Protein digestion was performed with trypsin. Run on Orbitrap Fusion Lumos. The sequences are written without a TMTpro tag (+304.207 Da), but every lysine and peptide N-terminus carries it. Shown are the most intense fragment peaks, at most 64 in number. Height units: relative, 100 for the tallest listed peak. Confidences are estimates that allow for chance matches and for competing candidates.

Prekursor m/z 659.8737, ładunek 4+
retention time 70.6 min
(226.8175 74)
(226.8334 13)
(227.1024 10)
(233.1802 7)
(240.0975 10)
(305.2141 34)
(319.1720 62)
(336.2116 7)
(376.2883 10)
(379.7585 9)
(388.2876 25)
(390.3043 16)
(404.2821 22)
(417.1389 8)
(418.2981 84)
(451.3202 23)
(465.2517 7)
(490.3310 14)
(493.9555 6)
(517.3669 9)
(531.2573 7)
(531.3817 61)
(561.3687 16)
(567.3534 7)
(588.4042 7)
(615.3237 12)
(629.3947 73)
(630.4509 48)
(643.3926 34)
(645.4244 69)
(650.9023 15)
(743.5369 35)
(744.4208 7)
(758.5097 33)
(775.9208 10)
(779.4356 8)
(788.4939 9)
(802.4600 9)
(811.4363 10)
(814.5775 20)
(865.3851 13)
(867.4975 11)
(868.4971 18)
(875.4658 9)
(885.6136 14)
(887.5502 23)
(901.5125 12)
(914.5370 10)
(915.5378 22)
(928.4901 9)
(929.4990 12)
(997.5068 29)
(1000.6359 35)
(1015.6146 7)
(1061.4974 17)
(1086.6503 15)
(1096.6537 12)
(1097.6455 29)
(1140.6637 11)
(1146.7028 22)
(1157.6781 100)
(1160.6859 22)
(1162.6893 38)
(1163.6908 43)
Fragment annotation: y8 865.3851, y10 1061.4974, y10^2+ 531.2573, y12^2+ 775.9208, y13^2+ 811.4363, y14^2+ 875.4658, b1 418.2981, b2 531.3817, b3 645.4244, b4 758.5097, b5 887.5502, b6 1015.6146, b7 1086.6503, b9^2+ 788.4939, y6-64 615.3237, y10-64 997.5068, y13-64^2+ 779.4356, a1 390.3043, internal AGK 561.3687, tag ion 305.2141
Matches:
1. LLNLEQAGKPVADAASM(+15.99)QR [confident, 99%]
PTMs: oxidation on M17
Chemical formula: C101[13C]14H196N28[15N]4O35S
Calculated monoisotopic mass: 2635.4613 Da
Precursor error: +1.7 ppm
Matched intensity: 33%
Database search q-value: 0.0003